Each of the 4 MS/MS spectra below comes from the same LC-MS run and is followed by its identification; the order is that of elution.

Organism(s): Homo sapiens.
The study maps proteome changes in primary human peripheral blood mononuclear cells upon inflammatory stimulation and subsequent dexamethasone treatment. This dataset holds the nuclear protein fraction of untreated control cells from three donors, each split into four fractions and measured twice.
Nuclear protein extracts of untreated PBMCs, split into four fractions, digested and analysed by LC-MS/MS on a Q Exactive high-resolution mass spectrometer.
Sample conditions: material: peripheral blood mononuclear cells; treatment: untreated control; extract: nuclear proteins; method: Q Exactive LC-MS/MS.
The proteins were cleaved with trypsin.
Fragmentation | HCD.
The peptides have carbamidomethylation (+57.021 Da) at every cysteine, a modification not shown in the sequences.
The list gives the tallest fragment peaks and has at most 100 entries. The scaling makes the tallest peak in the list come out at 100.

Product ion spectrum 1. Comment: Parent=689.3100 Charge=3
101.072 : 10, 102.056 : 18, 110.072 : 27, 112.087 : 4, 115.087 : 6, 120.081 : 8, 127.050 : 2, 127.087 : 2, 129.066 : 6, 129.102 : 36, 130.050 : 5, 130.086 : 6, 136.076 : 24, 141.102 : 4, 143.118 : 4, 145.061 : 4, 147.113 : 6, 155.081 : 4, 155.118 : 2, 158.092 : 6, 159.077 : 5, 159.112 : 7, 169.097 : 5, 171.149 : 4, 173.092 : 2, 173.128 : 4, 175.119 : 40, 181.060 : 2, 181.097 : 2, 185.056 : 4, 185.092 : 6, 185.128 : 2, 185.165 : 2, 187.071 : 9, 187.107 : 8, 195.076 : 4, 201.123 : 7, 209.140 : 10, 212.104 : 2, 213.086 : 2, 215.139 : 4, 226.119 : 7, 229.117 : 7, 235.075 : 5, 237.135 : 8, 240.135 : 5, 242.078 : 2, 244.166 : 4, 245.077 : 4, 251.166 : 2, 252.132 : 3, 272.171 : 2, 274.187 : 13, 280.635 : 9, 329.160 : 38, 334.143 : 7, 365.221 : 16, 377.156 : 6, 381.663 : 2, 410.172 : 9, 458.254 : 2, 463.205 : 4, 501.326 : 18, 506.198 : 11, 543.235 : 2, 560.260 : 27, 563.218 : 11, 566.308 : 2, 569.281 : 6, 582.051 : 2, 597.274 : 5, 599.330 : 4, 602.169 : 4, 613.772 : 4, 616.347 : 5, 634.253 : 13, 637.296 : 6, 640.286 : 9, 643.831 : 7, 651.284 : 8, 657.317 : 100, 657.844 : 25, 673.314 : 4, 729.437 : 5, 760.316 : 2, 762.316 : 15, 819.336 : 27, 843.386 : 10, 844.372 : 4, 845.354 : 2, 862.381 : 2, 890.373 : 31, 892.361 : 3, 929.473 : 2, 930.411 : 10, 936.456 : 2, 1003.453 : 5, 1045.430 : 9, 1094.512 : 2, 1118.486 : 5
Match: QQHEGAQGALDSGEPPQCR isolated at M+1, 90%
Chemical formula: C82H129N29O32S; Theoretical neutral mass: 2063.9079 Da; Observed mass: 2064.908 Da (M+1 peak)
Peak annotations:
a1 101.072
imm. E 102.056
imm. H 110.072
imm. R-17 112.087
internal-SG-18 127.050
internal-GA 129.066
internal-SG 145.061
y1-17 158.092
internal-EG-28 159.077
y1 175.119
internal-AL 185.128
internal-EG 187.071
internal-LD-28 201.123
internal-PQ 226.119
internal-LD 229.117
y4^2+ 280.635
y5^2+ 329.160
b3-17 377.156
b7-17^2+ 381.663
b8-17^2+ 410.172
y3 463.205
b4-17 506.198
y4-17 543.235
y4 560.260
b5-17 563.218
b6-17 634.253
b13^2+ 640.286
b6 651.284
y5 657.317
b7-17 762.316
b8-17 819.336
y7 843.386
b9-17 890.373
y8 930.411
b10-17 1003.453
y9 1045.430
b11-17 1118.486

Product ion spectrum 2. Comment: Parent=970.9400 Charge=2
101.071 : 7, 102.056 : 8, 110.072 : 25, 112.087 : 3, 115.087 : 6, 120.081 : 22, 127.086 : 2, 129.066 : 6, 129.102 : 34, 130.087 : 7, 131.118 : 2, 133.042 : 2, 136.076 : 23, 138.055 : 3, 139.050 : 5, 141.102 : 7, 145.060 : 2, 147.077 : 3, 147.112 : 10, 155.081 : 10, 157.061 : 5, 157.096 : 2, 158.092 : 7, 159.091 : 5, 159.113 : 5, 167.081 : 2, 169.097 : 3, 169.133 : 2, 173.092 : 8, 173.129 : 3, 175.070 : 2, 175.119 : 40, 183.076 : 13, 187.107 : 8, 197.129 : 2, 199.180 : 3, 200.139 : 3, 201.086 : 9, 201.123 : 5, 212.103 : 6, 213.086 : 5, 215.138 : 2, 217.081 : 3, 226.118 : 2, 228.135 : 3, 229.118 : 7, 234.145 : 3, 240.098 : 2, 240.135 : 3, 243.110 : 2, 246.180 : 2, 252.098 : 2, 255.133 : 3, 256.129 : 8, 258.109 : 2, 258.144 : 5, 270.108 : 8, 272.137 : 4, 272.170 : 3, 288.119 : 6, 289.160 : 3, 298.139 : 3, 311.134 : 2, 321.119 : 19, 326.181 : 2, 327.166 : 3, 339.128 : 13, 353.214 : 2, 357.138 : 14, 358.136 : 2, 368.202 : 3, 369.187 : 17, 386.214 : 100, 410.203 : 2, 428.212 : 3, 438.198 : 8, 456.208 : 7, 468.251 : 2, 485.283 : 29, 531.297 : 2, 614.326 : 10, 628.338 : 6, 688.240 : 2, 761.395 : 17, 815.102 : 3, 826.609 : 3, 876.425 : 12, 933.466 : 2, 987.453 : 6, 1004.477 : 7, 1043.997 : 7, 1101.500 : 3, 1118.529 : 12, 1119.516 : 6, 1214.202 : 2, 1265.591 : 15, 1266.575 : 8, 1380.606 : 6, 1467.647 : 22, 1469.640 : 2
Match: EASSVSDFNQN(deam)FEVPNR, 99%
Chemical formula: C82H121N23O32; Theoretical neutral mass: 1939.8548 Da; Observed mass: 1939.865 Da
Peak annotations:
imm. Q 101.071
a1 102.056
imm. R-17 112.087
imm. F 120.081
internal-SS-28 147.077
internal-SS-18 157.061
y1-17 158.092
internal-SV-28 159.113
internal-SV-18 169.097
internal-VP-28 169.133
a2 173.092
internal-SS 175.070
y1 175.119
b2-18 183.076
internal-SV 187.107
internal-VP 197.129
b2 201.086
internal-EV-28 201.123
internal-PN 212.103
internal-EV 229.118
internal-NQ 243.110
b3-18 270.108
y2-17 272.137
b3 288.119
y2 289.160
b4-18 357.138
internal-NQN(deam) 358.136
y3-18 368.202
y3-17 369.187
y3 386.214
b5-18 456.208
y4-17 468.251
y4 485.283
y5 614.326
y6 761.395
y7 876.425
y8-17 987.453
y8 1004.477
y9-17 1101.500
y9 1118.529
y10 1265.591
y11 1380.606
y12 1467.647

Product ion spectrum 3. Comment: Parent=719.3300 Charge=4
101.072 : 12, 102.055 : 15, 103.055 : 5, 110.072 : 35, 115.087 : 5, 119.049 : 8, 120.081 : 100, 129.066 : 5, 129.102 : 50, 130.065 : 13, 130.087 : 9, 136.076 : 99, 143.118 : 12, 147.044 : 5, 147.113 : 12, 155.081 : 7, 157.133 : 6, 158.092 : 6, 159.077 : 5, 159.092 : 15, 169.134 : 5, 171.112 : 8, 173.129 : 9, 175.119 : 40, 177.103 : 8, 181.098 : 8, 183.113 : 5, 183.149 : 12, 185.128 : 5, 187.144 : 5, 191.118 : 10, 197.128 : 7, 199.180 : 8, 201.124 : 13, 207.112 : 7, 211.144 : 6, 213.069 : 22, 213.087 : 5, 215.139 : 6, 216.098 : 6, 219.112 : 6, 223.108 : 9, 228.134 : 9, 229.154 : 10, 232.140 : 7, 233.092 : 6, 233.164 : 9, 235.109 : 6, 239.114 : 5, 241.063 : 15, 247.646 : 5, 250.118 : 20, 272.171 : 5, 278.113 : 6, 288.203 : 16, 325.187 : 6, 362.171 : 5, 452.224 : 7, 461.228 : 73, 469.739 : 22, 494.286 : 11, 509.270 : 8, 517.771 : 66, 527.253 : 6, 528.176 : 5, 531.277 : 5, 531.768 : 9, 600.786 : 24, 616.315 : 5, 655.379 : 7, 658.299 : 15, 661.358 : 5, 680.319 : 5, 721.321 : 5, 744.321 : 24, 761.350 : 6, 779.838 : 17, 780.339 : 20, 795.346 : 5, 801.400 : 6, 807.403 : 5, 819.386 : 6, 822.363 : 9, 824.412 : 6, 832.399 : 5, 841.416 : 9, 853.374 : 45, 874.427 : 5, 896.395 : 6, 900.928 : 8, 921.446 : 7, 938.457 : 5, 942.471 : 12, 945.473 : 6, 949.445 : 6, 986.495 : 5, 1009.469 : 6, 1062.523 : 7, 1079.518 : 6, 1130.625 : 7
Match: (ac)-CPEGTKPMLIFAGDDFDVTEDYRR, 90%
Chemical formula: C125H188N32O42S2; Theoretical neutral mass: 2873.3000 Da; Observed mass: 2873.291 Da
Peak annotations:
internal-AG-28 101.072
imm. E 102.055
imm. F 120.081
internal-AG 129.066
imm. Y 136.076
y1-17 158.092
internal-GT 159.077
internal-VT-28 173.129
y1 175.119
internal-VT-18 183.113
internal-FA-28 191.118
internal-VT 201.124
internal-FA 219.112
y3^2+ 247.646
internal-FDV 362.171
y7-17^2+ 461.228
y7^2+ 469.739
y3 494.286
y8^2+ 527.253
y9^2+ 600.786
y10^2+ 658.299
y5-17 721.321
y12^2+ 744.321
y13^2+ 779.838
y13^2+ M+1 780.339
b7-17 795.346
y6-17 822.363
y14^2+ 853.374
y7-17 921.446
y7 938.457
b18-18^2+ 1009.469

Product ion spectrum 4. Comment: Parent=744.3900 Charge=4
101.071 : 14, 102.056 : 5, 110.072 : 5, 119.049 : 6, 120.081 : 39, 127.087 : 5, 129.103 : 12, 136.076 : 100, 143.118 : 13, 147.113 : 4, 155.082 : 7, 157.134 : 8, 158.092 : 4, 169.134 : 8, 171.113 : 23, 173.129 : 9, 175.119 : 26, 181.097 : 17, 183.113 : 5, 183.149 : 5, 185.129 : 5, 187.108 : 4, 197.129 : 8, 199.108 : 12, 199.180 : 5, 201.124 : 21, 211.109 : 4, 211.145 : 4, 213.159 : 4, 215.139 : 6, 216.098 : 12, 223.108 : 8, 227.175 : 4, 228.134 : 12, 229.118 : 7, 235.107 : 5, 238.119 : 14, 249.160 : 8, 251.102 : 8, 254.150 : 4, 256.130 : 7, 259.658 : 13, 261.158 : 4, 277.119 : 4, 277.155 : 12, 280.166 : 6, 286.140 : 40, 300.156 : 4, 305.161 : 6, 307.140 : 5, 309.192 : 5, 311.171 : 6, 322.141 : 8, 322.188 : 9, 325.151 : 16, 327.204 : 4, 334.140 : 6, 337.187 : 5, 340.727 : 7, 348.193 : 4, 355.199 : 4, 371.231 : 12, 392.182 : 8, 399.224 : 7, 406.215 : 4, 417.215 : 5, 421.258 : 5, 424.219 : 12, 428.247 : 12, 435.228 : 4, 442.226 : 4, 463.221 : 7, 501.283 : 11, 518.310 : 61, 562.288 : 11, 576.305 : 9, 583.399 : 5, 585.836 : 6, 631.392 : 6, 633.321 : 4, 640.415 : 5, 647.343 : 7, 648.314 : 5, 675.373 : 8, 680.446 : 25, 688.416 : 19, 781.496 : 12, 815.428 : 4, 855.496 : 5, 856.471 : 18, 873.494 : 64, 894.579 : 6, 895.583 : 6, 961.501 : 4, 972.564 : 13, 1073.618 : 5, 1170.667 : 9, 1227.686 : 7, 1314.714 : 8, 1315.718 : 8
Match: VADIYLASQYTSYAISGPTVQGGLPVFR isolated at M+1, 90%
Chemical formula: C137H209N33O41; Theoretical neutral mass: 2972.5284 Da; Observed mass: 2973.531 Da (M+1 peak)
Peak annotations:
imm. Q 101.071
imm. F 120.081
internal-GP-28 127.087
imm. Y 136.076
a2 143.118
internal-GP 155.082
internal-LA-28 157.134
y1-17 158.092
internal-PV-28 169.134
b2 171.113
internal-IS-28 173.129
y1 175.119
internal-PT-18 181.097
internal-IS-18 183.113
internal-LP-28 183.149
internal-LA 185.129
internal-PV 197.129
internal-PT 199.108
internal-IS 201.124
internal-LP 211.145
internal-SQ 216.098
internal-SY-28 223.108
internal-VQ 228.134
internal-DI 229.118
internal-YA 235.107
internal-GPT-18 238.119
internal-IY-28 249.160
internal-SY 251.102
internal-GPT 256.130
y4^2+ 259.658
internal-IY 277.155
b3 286.140
internal-ADI 300.156
y2-17 305.161
internal-SYA 322.141
y2 322.188
internal-YLA 348.193
internal-ISGP 355.199
a4 371.231
internal-DIY 392.182
b4 399.224
y3 421.258
internal-YLAS 435.228
internal-ADIY 463.221
y4-17 501.283
y4 518.310
b5 562.288
y11^2+ 585.836
y5 631.392
b6 675.373
y6 688.416
b8-18 815.428
y8-17 856.471
y8 873.494
b9 961.501
y9 972.564
y10 1073.618
y11 1170.667
y12 1227.686
y13 1314.714
y13 M+1 1315.718